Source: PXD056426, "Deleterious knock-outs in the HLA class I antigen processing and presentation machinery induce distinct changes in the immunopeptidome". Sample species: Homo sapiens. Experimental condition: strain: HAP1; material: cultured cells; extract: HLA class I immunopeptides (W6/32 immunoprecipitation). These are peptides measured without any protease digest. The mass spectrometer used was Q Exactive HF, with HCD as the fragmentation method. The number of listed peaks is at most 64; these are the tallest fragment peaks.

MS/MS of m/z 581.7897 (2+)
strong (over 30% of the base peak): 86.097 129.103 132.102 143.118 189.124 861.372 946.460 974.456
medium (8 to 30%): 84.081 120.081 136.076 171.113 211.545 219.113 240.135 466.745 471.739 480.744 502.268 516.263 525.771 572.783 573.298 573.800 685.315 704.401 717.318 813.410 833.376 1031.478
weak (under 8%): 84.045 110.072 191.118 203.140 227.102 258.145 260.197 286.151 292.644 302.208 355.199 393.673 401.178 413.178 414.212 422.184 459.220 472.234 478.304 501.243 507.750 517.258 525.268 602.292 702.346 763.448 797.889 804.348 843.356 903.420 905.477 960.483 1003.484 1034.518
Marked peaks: 132.102 (y1 +L), 189.124 (y2 +G), 302.208 (y3 +L), 286.151 (b2 +RE), 414.212 (b3 +Q), 501.243 (b4 +S), 602.292 (b5 +T), 717.318 (b6 +D), 804.348 (b7 +S), 861.372 (b8 +G), 974.456 (b9 +L), 1031.478 (b10 +G), 171.113 (y2-H2O), 292.644 (b5-H2O++), 393.673 (b7-H2O++), 843.356 (b8-H2O), 422.184 (b8-H2O++), 833.376 (a8), 946.460 (a9), 1003.484 (a10), 572.783 (precursor-H2O++), 84.045 (imm(E-H2O)), 86.097 (imm(L/I))
Proposed peptides:
  REQSTDSGLGL (99%)
Molecular formula: C46H79N15O20 | Monoisotopic mass: 1161.5626 Da | Precursor mass error: +1.9 ppm | Share of listed intensity explained: 57% | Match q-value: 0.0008 | Source protein: WW domain-containing transcription regulator protein 1 (WWTR1, Q9GZV5) | Protein's organism: Homo sapiens | Order not fixed by the main ion series: R1-E2
Likely also present: KENSPEKFAL (2+, m/z 581.81): 203.140 (y2), 258.145 (b2), 459.220 (b4), 478.304 (y4), 685.315 (b6), 704.401 (y6), 813.410 (b7), 905.477 (y8), 960.483 (b8), 1034.518 (y9)